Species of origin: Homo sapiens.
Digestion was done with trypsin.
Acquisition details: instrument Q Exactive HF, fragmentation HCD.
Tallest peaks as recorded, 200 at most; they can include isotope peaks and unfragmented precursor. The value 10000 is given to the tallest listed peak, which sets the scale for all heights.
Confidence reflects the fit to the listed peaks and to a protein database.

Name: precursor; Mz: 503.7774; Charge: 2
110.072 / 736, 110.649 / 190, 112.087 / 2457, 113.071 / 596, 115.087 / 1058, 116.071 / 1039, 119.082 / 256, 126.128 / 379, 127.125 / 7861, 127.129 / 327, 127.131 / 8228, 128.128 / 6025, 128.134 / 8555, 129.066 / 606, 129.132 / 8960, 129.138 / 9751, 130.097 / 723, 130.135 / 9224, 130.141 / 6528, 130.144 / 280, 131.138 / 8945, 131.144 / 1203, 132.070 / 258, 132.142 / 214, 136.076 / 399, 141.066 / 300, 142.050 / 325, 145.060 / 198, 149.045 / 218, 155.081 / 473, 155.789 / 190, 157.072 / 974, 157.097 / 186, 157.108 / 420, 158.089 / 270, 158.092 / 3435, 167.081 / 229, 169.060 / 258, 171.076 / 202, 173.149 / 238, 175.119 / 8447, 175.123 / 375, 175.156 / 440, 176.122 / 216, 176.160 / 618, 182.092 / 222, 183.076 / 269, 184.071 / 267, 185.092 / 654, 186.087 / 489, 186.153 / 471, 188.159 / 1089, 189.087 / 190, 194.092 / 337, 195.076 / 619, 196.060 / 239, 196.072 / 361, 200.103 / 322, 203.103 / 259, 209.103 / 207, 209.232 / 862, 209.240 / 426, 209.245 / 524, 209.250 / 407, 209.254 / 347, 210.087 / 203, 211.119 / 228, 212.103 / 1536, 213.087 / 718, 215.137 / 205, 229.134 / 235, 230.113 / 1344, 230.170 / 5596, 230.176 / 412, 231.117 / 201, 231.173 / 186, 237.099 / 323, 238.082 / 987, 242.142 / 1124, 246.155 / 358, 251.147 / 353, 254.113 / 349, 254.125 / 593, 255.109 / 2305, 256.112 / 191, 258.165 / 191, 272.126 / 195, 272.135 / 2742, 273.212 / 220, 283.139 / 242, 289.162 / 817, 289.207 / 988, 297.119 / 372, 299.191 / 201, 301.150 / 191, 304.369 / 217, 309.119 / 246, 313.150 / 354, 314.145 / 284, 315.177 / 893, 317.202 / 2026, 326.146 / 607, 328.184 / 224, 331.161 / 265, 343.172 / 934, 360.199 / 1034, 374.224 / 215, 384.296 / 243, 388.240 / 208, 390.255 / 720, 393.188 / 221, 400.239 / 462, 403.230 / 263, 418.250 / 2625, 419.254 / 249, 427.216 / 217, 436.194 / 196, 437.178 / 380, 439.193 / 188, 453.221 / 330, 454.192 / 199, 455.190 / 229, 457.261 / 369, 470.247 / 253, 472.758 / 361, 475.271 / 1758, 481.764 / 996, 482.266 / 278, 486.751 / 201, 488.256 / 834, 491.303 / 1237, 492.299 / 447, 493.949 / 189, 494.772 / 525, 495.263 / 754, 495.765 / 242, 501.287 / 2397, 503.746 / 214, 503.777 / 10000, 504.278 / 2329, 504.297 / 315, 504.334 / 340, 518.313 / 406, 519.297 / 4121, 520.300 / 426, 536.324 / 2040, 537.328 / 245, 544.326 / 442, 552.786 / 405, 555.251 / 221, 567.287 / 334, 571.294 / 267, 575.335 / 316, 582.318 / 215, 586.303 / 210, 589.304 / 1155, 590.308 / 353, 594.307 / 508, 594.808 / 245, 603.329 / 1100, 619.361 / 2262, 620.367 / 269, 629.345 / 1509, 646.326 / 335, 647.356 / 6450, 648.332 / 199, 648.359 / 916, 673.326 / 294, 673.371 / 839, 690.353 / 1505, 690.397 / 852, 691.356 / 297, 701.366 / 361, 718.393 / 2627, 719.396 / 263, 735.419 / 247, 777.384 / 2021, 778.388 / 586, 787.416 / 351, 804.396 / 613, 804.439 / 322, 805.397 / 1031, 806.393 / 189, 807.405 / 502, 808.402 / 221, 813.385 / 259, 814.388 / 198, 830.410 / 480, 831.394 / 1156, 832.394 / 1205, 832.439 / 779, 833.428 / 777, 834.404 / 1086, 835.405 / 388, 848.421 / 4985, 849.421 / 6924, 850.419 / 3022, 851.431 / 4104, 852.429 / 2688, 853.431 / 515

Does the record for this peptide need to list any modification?
Yes. What should be reported: a TMT 6/10/11-plex tag on the N-terminus.

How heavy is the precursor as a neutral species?
1005.540 Da; that is (m/z − 1.00728) times 2.

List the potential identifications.
(+229.16)-STTQANR (confidence 99%)

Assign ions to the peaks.
imm R-NH3 (112.087); tag reporter (126.128); tag reporter (127.125); tag reporter (127.129); tag reporter (127.131); tag reporter (128.128); tag reporter (128.134); tag reporter (129.132); tag reporter (129.138); tag reporter (130.135); tag reporter (130.141); tag reporter (130.144); tag reporter (131.138); tag reporter (131.144); tag reporter isotope (132.142); y1-H2O (157.108); y1-NH3 (158.092); y1 (175.119); y1 isotope (176.122); tag ion (230.170); tag ion isotope (231.173); y2-NH3 (272.135); int TQA-H2O (283.139); y2 (289.162); a1 (289.207); int TQA (301.150); int TTQ-H2O (313.150); int QAN (314.145); b1 (317.202); int TTQ (331.161); y3-NH3 (343.172); y3 (360.199); a2 (390.255); b2-H2O (400.239); b2 (418.250); b2 isotope (419.254); y4-H2O (470.247); y4 (488.256); a3 (491.303); precursor-H2O++ (494.772); precursor-NH3++ (495.263); precursor-NH3++ isotope (495.765); b3-H2O (501.287); precursor++ (503.777); precursor++ isotope (504.278); b3 (519.297); b3 isotope (520.300); y5-H2O (571.294); y5 (589.304); y5 isotope (590.308); a4 (619.361); a4 isotope (620.367); b4-H2O (629.345); b4 (647.356); b4 isotope (648.359); y6-NH3 (673.326); y6 (690.353); a5 (690.397); y6 isotope (691.356); b5-NH3 (701.366); b5 (718.393); b5 isotope (719.396); a6 (804.439); b6 (832.439)

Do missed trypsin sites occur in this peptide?
No.

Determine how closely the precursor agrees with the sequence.
With a calculated m/z of 503.7776, the error comes to -0.4 ppm.